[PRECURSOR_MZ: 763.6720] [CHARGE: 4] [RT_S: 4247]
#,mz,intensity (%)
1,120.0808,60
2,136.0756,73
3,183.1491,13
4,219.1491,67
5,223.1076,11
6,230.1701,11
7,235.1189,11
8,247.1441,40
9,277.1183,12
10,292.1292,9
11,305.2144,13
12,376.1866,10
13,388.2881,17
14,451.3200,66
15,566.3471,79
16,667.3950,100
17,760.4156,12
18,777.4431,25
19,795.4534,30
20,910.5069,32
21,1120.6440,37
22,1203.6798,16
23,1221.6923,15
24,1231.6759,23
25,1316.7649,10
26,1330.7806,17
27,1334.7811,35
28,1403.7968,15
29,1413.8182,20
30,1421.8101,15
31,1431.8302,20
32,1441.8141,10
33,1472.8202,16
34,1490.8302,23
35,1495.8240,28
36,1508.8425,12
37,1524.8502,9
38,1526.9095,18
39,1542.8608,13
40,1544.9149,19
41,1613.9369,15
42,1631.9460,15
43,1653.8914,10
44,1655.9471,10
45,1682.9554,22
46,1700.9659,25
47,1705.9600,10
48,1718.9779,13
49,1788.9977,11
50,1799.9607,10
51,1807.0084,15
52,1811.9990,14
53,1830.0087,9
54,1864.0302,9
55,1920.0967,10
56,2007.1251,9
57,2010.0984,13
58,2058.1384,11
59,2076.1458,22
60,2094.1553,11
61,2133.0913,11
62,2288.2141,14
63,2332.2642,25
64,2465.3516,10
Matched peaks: 451.3200 -> y1 +K[+304.2071]; 566.3471 -> y2 +D; 667.3950 -> y3 +T; 795.4534 -> y4 +Q; 247.1441 -> b2 +VF; 376.1866 -> b3 +E; 1495.8240 -> b10; 1705.9600 -> b12 +PL; 1807.0084 -> b13 +T; 1920.0967 -> b14 +L; 2007.1251 -> b15 +S; 2094.1553 -> b16 +S; 777.4431 -> y4-18; 1788.9977 -> b13-18; 2076.1458 -> b16-18; 219.1491 -> a2; 235.1189 -> int(PH); 277.1183 -> int(FE); 292.1292 -> int(YQ); 910.5069 -> int(PHENK[+304.2071]); 120.0808 -> F immonium; 136.0756 -> Y immonium; 305.2144 -> intact tag
Peptide candidates:
1. VFEPLPHENK[+304.2071]PLTLSSYQTDK[+304.2071] (0.99)
Modifications: a TMTpro tag on K10 and a TMTpro tag on K21; Molecular formula: C127[13C]14H221N29[15N]4O41; Mass error: +0.5 ppm; Backbone bonds with an ion: 12 of 20; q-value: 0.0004; Protein's organism: Rattus norvegicus; Measured neutral mass: 3050.659 Da; Order not shown by the fragments: V1-F2, P4-K10, P11-L12

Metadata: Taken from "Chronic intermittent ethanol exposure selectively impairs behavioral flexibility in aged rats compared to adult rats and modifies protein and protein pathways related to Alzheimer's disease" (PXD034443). Species sampled: Rattus norvegicus. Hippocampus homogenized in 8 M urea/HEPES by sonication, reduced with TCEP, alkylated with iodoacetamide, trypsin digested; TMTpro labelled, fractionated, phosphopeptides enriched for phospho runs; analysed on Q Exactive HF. Sample details: material: hippocampus; time: young adult (8 weeks old at start); tmt mix: ethanol gavage and water gavage rats; fraction: 3. The enzyme used for digestion was trypsin. Measured on Q Exactive HF.